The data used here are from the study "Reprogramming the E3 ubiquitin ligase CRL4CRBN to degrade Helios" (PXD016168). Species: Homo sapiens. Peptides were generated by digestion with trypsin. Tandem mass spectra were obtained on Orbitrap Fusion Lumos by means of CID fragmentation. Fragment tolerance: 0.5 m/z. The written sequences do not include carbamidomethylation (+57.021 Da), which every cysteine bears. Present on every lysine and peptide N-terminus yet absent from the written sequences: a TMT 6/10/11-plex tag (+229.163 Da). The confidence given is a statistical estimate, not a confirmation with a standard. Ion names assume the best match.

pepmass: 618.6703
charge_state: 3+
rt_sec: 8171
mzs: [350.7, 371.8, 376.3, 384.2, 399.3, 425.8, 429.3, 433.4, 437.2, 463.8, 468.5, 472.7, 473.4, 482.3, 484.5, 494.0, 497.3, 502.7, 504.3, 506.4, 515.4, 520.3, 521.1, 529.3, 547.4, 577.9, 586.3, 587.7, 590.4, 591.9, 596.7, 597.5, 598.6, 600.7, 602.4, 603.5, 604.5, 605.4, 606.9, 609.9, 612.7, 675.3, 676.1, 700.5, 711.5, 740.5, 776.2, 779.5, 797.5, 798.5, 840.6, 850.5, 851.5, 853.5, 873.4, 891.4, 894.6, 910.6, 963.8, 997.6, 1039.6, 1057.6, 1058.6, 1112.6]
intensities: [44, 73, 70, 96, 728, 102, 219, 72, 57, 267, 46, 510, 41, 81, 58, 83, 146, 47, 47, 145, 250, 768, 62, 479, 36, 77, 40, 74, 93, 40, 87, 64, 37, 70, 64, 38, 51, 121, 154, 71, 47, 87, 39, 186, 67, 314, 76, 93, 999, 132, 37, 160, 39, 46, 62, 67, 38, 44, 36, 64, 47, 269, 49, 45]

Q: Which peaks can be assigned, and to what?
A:
700.5,y6
797.5,y7
399.3,y7++
910.6,y8
997.6,y9
1112.6,y10
605.4,b3
429.3,b5++
472.7,b6++
1057.6,b7
529.3,b7++
577.9,b8++
840.6,b13++
779.5,y7-H2O
1039.6,b7-H2O
520.3,b7-H2O++
798.5,y7 13C
1058.6,b7 13C

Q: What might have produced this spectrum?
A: {"DFIHDSLPPVLTDR": "99%"}